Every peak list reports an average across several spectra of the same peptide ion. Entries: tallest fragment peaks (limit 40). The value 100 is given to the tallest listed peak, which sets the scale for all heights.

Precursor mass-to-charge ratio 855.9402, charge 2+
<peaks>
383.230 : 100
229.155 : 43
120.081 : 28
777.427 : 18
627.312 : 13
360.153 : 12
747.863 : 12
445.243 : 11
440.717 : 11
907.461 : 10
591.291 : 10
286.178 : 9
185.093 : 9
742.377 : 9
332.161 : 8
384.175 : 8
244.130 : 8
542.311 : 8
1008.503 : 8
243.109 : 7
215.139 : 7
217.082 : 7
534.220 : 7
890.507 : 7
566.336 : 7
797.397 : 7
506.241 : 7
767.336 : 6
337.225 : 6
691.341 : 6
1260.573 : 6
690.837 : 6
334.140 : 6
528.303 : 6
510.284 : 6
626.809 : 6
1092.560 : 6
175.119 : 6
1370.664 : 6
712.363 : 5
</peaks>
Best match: LNLSGAFTGETSAAMLK, good, 90%
Modifications: none | Matched intensity: 15% | Backbone bonds with an ion: 4 of 16
Peaks accounted for:
* 907.461 = y9
* 1008.503 = y10
* 1370.664 = y14
* 742.377 = y15^2
* 445.243 = y4-17
* 120.081 = Imm-F

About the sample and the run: The sample material stems from Escherichia coli. Fragmentation used: HCD.